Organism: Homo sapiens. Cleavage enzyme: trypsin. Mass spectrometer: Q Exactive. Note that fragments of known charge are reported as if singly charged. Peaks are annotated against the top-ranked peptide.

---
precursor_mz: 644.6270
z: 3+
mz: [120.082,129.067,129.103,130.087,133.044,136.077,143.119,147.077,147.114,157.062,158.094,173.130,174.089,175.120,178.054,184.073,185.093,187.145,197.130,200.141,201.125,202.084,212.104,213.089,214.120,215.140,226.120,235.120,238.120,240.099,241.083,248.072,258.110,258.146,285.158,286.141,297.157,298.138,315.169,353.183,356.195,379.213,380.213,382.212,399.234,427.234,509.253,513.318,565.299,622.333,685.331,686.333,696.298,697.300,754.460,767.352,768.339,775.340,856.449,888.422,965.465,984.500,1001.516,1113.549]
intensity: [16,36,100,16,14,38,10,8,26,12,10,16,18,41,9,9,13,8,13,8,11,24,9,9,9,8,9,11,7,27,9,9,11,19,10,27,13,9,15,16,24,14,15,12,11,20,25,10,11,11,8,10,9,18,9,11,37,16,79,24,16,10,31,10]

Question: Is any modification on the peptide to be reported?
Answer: The answer is yes: carbamidomethylation on C6.

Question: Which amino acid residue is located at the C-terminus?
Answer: Arginine, i.e. R.

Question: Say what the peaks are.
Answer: 133.04 (imm(C(cam))) | 136.08 (imm(Y)) | 158.09 (y1-NH3) | 174.09 (a2) | 175.12 (y1) | 184.07 (b2-H2O) | 202.08 (b2) | 285.16 (int(IGN)) | 297.16 (b3-H2O) | 298.14 (b3-NH3) | 315.17 (b3) | 509.25 (y4) | 622.33 (y5) | 856.45 (y7) | 984.50 (y8) | 1113.55 (y9)

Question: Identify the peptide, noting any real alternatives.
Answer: NSIASC(+57.02)ADEQPHIGNYR, probability 99%

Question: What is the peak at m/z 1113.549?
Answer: The ion observed at m/z 1113.549 is y9. It represents the last 9 residues (EQPHIGNYR), charge 1+.